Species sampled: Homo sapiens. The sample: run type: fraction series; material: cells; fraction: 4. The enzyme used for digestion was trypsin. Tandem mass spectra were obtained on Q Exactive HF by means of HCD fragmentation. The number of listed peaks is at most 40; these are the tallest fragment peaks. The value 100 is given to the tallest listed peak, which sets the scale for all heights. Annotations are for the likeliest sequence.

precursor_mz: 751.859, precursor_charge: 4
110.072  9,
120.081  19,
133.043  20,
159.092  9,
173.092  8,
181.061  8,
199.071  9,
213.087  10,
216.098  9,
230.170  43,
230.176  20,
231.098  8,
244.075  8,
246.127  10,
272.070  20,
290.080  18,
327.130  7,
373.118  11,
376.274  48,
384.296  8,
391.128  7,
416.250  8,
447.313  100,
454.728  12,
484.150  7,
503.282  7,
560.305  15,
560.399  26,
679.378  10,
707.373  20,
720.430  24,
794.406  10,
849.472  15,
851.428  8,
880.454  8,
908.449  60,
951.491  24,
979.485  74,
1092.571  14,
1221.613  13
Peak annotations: 376.274 -> y1 | 447.313 -> y2 | 560.399 -> y3 | 720.430 -> y4 | 849.472 -> y5 | 416.250 -> b1 | 503.282 -> b2 | 560.305 -> b3 | 707.373 -> b4 | 794.406 -> b5 | 851.428 -> b6 | 908.449 -> b7 | 979.485 -> b8 | 1092.571 -> b9 | 1221.613 -> b10 | 679.378 -> a4 | 880.454 -> a7 | 951.491 -> a8 | 173.092 -> TA internal | 213.087 -> ET-H2O internal | 216.098 -> NT internal | 231.098 -> ET internal | 272.070 -> EC(cam)-H2O internal | 290.080 -> EC(cam) internal | 373.118 -> C(cam)ET-H2O internal | 391.128 -> C(cam)ET internal | 120.081 -> immonium F | 133.043 -> immonium C(cam) | 159.092 -> immonium W | 230.170 -> intact tag
Sequences that fit:
* (tmt)-WSGFSGGAIEC(cam)ETAENTEEC(cam)IAK(tmt): secure
Calculated mass: 3003.3996 Da
Share of listed intensity explained: 87%
Bonds covered: 15 of 22
Protein's organism: Bos taurus
Order not shown by the fragments: C11-E18